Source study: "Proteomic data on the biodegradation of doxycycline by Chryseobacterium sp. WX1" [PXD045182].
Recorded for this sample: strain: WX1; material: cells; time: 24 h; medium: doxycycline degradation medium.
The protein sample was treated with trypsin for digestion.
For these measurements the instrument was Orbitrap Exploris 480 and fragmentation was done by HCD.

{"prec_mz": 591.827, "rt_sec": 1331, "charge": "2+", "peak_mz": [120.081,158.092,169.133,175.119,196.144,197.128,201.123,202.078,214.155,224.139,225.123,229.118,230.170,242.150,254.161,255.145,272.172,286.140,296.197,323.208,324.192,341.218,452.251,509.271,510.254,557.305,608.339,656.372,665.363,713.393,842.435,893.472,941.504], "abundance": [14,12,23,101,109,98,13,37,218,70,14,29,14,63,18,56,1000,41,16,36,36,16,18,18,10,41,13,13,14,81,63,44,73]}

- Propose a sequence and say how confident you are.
  QIVEGVGLDPR (confidence 99%)

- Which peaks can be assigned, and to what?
  175.119 y1; 272.172 y2; 557.305 y5; 656.372 y6; 713.393 y7; 842.435 y8; 941.504 y9; 242.150 b2; 341.218 b3; 158.092 y1-NH3; 254.161 y2-H2O; 255.145 y2-NH3; 224.139 b2-H2O; 225.123 b2-NH3; 323.208 b3-H2O; 324.192 b3-NH3; 452.251 b4-H2O; 509.271 b5-H2O; 510.254 b5-NH3; 608.339 b6-H2O; 665.363 b7-H2O; 893.472 b9-H2O; 214.155 a2; 201.123 internal VE-CO; 229.118 internal VE; 286.140 internal VEG

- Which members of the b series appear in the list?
  b2 and b3.

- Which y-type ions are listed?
  y1, y2, y5, y6, y7, y8 and y9.

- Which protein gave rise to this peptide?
  UDP-glucose 6-dehydrogenase (EU348_16745, A0A411DQY8, Chryseobacterium indologenes), residues 227 to 237.

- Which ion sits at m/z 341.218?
  m/z 341.218, ion b3, the first 3 residues (QIV), charge 1+.